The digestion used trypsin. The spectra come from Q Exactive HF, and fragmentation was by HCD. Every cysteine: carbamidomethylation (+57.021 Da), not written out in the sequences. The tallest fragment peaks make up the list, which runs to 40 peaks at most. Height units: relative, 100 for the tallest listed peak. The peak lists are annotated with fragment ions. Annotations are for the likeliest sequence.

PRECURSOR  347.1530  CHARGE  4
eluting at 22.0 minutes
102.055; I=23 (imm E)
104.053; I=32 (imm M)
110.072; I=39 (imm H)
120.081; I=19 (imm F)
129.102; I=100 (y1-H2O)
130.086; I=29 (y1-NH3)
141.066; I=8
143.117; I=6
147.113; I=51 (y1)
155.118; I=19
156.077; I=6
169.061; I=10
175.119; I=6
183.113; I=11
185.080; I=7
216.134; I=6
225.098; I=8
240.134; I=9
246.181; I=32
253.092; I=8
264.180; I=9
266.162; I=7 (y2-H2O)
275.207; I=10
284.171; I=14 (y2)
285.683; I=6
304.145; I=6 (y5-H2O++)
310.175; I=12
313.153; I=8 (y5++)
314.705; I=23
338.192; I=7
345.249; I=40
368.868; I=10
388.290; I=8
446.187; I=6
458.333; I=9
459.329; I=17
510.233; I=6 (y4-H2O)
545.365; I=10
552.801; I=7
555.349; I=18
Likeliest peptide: MNFSHGSPEDHK 90%
Modifications: none
Chemical formula: C58H84N18O20S
Monoisotopic mass: 1384.5830 Da
Error: -0.1 ppm
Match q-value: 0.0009
Neutral mass: 1384.583 Da
Residues whose order the peaks leave open: M1-S7, P8-D10